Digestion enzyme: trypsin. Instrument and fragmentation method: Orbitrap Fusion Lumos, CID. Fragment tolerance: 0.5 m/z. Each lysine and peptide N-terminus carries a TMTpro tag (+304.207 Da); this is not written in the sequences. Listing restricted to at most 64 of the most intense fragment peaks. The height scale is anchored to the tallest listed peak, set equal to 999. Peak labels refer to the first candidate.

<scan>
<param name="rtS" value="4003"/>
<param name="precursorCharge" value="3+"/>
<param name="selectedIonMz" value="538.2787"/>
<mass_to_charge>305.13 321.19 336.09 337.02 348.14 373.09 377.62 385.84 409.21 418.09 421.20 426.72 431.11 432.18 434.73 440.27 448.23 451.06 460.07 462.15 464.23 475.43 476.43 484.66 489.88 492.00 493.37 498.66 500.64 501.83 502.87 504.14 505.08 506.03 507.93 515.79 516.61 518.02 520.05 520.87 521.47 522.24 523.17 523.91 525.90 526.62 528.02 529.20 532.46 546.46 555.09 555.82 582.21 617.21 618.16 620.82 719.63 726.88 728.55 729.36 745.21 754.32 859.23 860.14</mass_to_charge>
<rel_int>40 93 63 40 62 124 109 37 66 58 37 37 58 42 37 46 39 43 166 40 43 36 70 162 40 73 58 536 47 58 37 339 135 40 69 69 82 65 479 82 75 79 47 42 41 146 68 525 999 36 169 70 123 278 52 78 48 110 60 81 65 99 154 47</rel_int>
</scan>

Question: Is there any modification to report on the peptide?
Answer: The answer is no.

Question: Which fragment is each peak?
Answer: y3 +PTR = 373.09, y4 +M = 504.14, y5 +L = 617.21, y6 +H = 754.32, y6^2+ = 377.62, y8^2+ +YN = 516.61, b2 +YN = 582.21, b3 +Y = 745.21, b4 +N = 859.23, b5^2+ +H = 498.66, b6^2+ +L = 555.09, precursor-H2O^3+ = 532.46, y4 iso1 = 505.08, y5 iso1 = 618.16, b4 iso1 = 860.14

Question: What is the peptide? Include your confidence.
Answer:
#1 YNYNHLMPTR, probability 0.99

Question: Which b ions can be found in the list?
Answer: b2, b3, b4, b5 and b6.